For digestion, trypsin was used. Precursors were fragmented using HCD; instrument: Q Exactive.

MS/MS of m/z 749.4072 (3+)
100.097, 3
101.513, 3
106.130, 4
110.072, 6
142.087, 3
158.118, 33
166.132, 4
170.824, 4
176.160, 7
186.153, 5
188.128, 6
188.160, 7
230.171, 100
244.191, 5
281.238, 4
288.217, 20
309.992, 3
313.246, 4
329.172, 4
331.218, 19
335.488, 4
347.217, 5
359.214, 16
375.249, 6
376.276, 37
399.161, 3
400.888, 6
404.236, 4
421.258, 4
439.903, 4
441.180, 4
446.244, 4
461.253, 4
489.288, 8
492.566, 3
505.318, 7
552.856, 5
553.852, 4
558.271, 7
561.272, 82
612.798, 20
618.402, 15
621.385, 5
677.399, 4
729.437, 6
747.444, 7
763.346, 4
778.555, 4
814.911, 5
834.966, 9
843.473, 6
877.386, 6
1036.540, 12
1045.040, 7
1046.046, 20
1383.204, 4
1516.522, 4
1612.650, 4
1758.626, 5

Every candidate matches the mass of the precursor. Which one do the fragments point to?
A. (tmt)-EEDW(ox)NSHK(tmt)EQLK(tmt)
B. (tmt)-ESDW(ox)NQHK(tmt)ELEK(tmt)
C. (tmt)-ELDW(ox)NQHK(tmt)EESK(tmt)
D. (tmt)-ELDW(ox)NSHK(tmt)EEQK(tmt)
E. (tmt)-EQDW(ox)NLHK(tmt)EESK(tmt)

Option B.

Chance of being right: 90%
Fragment ions:
- imm. H, 110.072
- tag ion, 230.171
- a1, 331.218
- b1, 359.214
- y1, 376.276
- b2, 446.244
- y2, 505.318
- y5^2, 552.856
- b3, 561.272
- y3, 618.402
- y6^2, 621.385
- y4-18, 729.437
- y4, 747.444
- b4, 763.346
- b9^2, 814.911
- y9-17^2, 834.966
- y9^2, 843.473
- b5, 877.386